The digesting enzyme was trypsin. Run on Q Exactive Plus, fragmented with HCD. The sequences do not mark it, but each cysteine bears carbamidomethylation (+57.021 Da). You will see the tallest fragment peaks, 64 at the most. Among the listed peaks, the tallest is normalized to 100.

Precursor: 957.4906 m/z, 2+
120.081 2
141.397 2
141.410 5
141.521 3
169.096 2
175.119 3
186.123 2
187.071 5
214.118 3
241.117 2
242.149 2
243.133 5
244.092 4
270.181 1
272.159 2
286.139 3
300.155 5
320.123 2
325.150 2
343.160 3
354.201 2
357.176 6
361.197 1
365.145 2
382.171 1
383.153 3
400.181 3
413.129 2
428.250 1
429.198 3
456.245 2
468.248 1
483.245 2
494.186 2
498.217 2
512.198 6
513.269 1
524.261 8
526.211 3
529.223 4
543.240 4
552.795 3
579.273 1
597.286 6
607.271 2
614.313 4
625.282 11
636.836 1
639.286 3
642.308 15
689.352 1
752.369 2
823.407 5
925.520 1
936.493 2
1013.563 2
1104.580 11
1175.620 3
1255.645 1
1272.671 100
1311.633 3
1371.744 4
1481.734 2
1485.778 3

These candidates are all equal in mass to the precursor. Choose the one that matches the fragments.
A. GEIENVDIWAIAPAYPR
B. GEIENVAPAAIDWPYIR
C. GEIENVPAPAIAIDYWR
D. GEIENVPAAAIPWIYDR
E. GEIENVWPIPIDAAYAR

The answer is C.

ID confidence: very high
Labelled peaks:
mz,ion
169.096,internal PA
175.119,y1
186.123,internal NV-CO
187.071,b2
214.118,internal NV
243.133,internal EI
244.092,internal EN
272.159,a3
300.155,b3
325.150,internal ENV-H2O
343.160,internal ENV
357.176,internal IEN
361.197,y2
429.198,b4
456.245,internal IENV
524.261,y3
526.211,b5-NH3
543.240,b5
552.795,y9^2
614.313,a6
625.282,b6-NH3
636.836,y11^2
639.286,y4
642.308,b6
752.369,y5
823.407,y6
936.493,y7
1104.580,y9
1175.620,y10
1255.645,y11-NH3
1272.671,y11
1371.744,y12
1485.778,y13